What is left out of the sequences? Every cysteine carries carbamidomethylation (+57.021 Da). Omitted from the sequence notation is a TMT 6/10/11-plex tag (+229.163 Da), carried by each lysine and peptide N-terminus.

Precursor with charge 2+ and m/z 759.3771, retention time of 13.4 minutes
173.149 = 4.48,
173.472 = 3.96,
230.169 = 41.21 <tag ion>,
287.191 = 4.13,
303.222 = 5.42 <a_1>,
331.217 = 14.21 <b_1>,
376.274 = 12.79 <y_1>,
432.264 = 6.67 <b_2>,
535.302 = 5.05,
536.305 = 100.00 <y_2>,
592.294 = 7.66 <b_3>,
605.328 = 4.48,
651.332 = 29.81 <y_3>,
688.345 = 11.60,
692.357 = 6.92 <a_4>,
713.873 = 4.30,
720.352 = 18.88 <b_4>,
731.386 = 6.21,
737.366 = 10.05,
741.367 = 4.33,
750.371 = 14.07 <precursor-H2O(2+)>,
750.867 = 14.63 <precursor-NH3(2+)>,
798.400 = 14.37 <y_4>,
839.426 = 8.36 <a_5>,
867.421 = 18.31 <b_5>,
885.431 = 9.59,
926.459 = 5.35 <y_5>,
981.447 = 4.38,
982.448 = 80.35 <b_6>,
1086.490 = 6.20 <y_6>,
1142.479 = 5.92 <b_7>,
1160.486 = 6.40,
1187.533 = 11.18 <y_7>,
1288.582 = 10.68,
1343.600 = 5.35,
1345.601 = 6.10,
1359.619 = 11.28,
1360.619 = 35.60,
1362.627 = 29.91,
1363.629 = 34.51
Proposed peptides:
1) TTCQFN[+0.9840]CK	0.99
Modified residues: deamidation on N6
Explained intensity: 67%
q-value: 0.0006
Species: Chaetomium thermophilum
Observed mass: 1516.740 Da
Stretches of unproven order: none

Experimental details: Sample species: Thermochaetoides thermophila. The protease here was trypsin. The measurements used Q Exactive Plus as the mass spectrometer and HCD for fragmentation.